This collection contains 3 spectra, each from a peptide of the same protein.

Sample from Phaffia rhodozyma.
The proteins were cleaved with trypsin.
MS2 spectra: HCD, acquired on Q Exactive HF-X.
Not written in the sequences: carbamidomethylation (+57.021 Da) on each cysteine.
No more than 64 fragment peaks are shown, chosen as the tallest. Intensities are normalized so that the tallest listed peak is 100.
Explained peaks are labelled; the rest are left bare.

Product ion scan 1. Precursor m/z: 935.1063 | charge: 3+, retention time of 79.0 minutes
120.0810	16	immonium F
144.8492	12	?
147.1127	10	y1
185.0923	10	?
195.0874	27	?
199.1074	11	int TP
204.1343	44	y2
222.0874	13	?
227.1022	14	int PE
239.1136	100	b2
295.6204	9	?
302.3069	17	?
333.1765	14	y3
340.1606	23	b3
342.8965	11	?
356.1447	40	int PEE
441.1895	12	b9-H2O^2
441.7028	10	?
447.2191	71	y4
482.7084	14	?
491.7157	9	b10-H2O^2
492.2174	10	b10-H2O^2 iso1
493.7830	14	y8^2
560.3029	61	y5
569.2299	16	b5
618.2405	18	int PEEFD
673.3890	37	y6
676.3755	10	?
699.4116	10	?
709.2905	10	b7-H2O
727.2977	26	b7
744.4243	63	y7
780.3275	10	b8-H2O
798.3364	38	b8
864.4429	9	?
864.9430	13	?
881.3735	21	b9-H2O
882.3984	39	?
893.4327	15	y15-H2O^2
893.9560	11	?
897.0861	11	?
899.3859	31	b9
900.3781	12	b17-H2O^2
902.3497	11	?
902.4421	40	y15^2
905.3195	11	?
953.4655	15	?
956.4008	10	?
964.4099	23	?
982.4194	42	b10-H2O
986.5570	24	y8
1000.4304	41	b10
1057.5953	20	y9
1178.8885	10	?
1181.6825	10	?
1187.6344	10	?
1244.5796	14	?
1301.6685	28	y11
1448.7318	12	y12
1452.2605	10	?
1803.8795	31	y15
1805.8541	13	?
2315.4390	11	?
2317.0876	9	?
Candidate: THTNDSAATTPEEFDEAK[+114.0429]AIINEGK 99%

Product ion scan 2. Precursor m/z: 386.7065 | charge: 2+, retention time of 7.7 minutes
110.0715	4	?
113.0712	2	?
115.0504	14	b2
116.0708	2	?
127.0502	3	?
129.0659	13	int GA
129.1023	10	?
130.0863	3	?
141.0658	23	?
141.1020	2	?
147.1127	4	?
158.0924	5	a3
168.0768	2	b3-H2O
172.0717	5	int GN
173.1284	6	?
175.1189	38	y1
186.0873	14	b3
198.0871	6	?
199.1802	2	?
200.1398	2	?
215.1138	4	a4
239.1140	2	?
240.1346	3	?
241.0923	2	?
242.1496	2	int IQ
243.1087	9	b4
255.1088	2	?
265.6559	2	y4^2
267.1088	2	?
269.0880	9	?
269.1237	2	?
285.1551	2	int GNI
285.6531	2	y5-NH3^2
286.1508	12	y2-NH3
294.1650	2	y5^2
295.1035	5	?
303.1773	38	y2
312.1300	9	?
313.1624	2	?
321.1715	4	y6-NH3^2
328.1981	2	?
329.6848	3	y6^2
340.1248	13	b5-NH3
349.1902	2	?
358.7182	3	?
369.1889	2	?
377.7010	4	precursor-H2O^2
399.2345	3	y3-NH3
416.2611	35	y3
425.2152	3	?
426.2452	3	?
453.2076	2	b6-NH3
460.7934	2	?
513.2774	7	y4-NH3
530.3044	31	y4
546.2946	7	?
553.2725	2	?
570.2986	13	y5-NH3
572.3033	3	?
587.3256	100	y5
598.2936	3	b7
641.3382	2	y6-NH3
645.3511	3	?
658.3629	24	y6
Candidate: GGAGNIQR 99%

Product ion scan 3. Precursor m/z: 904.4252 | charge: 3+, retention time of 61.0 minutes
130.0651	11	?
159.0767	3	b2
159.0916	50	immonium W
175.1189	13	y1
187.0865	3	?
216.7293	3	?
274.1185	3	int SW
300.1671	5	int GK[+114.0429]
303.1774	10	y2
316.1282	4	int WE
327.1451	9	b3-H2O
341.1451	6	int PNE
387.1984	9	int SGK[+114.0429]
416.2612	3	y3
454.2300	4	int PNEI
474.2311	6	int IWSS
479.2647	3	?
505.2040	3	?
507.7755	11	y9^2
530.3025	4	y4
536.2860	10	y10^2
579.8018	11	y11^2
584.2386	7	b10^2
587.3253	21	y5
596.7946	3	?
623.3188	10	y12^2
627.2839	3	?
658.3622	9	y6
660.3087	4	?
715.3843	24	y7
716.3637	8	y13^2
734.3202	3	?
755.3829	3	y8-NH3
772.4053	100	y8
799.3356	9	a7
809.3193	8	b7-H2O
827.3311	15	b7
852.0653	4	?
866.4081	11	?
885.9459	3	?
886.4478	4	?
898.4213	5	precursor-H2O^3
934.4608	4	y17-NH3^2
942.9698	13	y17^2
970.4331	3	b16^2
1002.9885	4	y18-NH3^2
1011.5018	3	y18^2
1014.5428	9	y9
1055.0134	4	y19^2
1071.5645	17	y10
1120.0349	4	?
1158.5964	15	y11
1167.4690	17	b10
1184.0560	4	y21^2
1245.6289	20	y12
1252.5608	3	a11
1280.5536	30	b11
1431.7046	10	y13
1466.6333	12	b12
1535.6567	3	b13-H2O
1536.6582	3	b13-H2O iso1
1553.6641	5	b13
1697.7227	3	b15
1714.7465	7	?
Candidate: ASWEESHPNEIWSSGK[+114.0429]GGAGNIQR 99%

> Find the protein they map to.
Uncharacterized protein (A0A0F7SU67).

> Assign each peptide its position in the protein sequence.
ASWEESHPNEIWSSGKGGAGNIQR (184-207), GGAGNIQR (200-207), THTNDSAATTPEEFDEAKAIINEGK (208-232).

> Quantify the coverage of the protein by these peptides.
The coverage comes to 49 of 279 residues, or 18%.